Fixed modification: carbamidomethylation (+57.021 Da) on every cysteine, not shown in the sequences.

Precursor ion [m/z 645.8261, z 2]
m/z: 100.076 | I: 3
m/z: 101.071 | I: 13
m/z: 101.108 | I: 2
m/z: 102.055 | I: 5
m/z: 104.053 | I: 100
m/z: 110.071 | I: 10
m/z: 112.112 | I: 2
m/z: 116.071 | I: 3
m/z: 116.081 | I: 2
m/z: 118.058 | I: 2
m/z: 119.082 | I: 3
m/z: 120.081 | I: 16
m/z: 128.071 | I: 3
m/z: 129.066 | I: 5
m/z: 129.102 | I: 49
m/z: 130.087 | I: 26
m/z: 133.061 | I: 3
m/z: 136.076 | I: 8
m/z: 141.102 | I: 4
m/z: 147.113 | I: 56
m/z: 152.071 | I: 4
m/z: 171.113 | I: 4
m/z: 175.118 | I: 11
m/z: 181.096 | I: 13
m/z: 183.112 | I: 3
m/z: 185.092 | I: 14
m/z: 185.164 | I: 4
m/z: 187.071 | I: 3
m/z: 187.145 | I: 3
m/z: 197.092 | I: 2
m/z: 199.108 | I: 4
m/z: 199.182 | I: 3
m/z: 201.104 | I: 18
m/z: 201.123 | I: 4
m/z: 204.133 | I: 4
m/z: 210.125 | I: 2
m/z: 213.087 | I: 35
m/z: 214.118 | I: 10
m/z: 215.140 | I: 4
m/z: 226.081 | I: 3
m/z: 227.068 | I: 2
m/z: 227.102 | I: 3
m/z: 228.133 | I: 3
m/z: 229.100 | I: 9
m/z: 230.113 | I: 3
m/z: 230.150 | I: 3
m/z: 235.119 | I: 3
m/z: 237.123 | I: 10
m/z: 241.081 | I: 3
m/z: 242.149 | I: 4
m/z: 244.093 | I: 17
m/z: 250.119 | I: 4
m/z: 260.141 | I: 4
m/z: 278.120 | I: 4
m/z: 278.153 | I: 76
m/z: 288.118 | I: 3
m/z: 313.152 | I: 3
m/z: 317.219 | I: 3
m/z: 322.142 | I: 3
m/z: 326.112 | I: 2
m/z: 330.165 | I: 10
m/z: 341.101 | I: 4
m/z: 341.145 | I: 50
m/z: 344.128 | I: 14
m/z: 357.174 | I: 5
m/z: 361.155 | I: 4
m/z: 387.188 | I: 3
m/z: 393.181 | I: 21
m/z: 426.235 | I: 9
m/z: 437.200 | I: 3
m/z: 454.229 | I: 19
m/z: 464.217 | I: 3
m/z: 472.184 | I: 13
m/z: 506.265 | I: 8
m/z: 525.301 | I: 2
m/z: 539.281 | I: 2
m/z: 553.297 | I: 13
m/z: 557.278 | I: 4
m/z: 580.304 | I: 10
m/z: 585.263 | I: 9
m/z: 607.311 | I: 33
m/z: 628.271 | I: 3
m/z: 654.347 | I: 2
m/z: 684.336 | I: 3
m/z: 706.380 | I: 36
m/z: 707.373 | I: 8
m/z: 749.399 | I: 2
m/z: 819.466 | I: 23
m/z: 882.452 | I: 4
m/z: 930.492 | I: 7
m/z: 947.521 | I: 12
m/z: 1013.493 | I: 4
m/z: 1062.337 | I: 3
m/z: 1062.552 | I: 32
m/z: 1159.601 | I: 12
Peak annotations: 147.113 = y_1; 278.153 = y_2; 393.181 = y_3; 506.265 = y_4; 607.311 = y_5; 706.380 = y_6; 819.466 = y_7; 947.521 = y_8; 1062.552 = y_9; 1159.601 = y_10; 580.304 = y_10++; 229.100 = b_2; 344.128 = b_3; 472.184 = b_4; 585.263 = b_5; 684.336 = b_6; 1013.493 = b_9; 129.102 = y_1-H2O; 130.087 = y_1-NH3; 260.141 = y_2-H2O; 930.492 = y_8-NH3; 326.112 = b_3-H2O; 201.104 = a_2; 557.278 = a_5; 183.112 = VT-H2O internal; 185.092 = PD-CO internal; 187.145 = TL-CO internal; 201.123 = VT internal; 213.087 = PD internal; 215.140 = TL internal; 242.149 = QL internal; 244.093 = DQ internal; 330.165 = TLD internal; 341.145 = PDQ internal; 357.174 = DQL internal; 454.229 = PDQL internal; 553.297 = PDQLV internal; 654.347 = PDQLVT internal; 101.071 = Imm-Q; 101.108 = Imm-K; 104.053 = Imm-M
Best candidate: MPDQLVTLDMK
Conf.: 99%
Runners-up: none in contention
From protein: Transmembrane p24 trafficking protein 10 (TMED10, A0A674H1Q3)
Organism: Taeniopygia guttata
Precursor neutral mass: 1289.638 Da
Stretches of unproven order: none

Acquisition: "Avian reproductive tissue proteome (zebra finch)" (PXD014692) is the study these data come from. The biological material was derived from Taeniopygia guttata. Gonads dounced in RIPA buffer, 150 µg protein run on NuPAGE gel, 4 molecular-weight fractions per sample, in-gel trypsin digestion, StageTip desalting; EASY-nLC 1200 C18 215-min gradient, Q Exactive HF Top20 DDA, MaxQuant LFQ. Conditions of this sample: run type: fraction series; extract: RIPA buffer protein extract, SDS-PAGE in-gel tryptic digest. The protease here was trypsin. Acquired with HCD fragmentation.